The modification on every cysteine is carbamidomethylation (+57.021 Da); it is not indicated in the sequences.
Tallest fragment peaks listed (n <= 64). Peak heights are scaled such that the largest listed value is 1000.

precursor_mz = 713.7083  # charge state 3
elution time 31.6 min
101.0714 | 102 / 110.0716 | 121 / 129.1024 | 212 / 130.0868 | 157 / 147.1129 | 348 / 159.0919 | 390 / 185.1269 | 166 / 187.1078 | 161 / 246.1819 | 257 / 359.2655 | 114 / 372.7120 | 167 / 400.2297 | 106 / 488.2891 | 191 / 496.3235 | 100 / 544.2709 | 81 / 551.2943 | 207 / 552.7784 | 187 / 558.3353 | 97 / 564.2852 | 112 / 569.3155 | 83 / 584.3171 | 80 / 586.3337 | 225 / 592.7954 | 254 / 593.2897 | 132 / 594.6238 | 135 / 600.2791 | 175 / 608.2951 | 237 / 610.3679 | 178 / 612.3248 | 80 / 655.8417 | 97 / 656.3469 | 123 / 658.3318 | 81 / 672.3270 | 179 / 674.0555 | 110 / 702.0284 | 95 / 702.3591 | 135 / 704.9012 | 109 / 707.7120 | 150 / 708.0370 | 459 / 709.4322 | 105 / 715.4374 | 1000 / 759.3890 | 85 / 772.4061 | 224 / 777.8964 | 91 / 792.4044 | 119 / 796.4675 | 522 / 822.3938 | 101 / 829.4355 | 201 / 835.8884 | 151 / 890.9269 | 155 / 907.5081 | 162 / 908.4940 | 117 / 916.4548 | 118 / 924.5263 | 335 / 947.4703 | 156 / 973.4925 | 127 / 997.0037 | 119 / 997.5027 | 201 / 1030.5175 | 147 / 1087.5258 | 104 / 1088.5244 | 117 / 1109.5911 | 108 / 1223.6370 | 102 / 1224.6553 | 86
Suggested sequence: RKDSVWGSGGGQQSVNHLVK, 0.99
PTMs: none; Chemical formula: C91H147N31O29; Theoretical neutral mass: 2138.0981 Da; Precursor mass error: +2.3 ppm; Intensity explained: 64%; Cleavages seen: 16 of 19; Protein: Programmed cell death protein 4 (PDCD4, Q53EL6); Residues: 310-329; Neutral mass: 2138.103 Da
Ion assignments:
m/z 101.07: imm Q
m/z 110.07: imm H
m/z 129.10: y1-H2O
m/z 130.09: y1-NH3
m/z 147.11: y1
m/z 159.09: imm W
m/z 187.11: SV internal
m/z 246.18: y2
m/z 359.27: y3
m/z 400.23: b3
m/z 496.32: y4
m/z 544.27: b11^2+
m/z 558.34: a5
m/z 569.32: b5-NH3
m/z 586.33: b5
m/z 608.30: b12^2+
m/z 610.37: y5
m/z 612.32: y12^2+
m/z 655.84: y13^2+
m/z 656.35: y13^2+ 13C
m/z 672.33: b13^2+
m/z 707.71: parent-H2O^3+
m/z 708.04: parent-NH3^3+
m/z 709.43: y6
m/z 772.41: b6
m/z 796.47: y7
m/z 822.39: b16^2+
m/z 829.44: b7
m/z 890.93: b17^2+
m/z 907.51: y8-NH3
m/z 916.45: b8
m/z 924.53: y8
m/z 947.47: b18^2+
m/z 973.49: b9
m/z 997.00: b19^2+
m/z 997.50: b19^2+ 13C
m/z 1030.52: b10
m/z 1087.53: b11
m/z 1088.52: b11 13C
m/z 1109.59: y10
m/z 1223.64: y12

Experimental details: Derived from Homo sapiens. The protease used was trypsin. The fragments were produced by HCD.